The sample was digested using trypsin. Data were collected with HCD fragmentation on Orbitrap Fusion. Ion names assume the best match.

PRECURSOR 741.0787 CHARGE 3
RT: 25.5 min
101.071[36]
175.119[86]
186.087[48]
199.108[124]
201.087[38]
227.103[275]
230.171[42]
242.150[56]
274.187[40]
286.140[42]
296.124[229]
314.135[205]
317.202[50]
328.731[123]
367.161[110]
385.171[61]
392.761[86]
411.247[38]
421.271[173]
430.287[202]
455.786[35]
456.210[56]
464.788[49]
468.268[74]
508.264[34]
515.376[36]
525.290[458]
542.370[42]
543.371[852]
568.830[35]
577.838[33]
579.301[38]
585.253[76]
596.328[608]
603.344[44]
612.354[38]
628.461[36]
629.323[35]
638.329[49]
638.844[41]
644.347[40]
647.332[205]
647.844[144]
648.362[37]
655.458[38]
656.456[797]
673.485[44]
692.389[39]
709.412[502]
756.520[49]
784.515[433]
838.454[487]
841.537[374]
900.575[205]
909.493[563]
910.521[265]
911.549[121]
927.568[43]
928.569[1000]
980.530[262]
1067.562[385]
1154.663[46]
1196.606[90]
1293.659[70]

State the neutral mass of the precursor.
That works out to 2220.214 Da: (m/z − 1.00728) × 3.

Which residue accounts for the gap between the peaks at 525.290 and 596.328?
Peak-to-peak difference 71.038; matches alanine (A), residue mass 71.037.

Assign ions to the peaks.
y1 +R 175.119
y2 +V 274.187
y3 +H 411.247
y4 +G 468.268
y5 +G 525.290
y6 +A 596.328
y7 +L 709.412
y8 +E 838.454
y9 +A 909.493
y10 +A 980.530
y11 +S 1067.562
y12 +E 1196.606
y13 +P 1293.659
y13²⁺ 647.332
b1 +[+229.1629]-S 317.202
b2 +I 430.287
b3 +L 543.371
b4 +L 656.456
b5 +Q 784.515
b6 +G 841.537
b7 +S 928.569
b9 +PE 1154.663
y5-NH3 508.264
y6-NH3 579.301
y7-NH3 692.389
y13-H2O²⁺ 638.329
b7-NH3 911.549
a3 515.376
a4 628.461
a5 756.520
a7 900.575
int. QG 186.087
int. PE-CO 199.108
int. AE 201.087
int. PE 227.103
int. LQ 242.150
int. SPE-H2O 296.124
int. SPE 314.135
int. PESA 385.171
int. PESAA 456.210
int. PESAAE 585.253
imm Q 101.071
tag ion 230.171

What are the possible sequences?
  [+229.1629]-SILLQGSPESAAELAGGHVR (prob. 99%)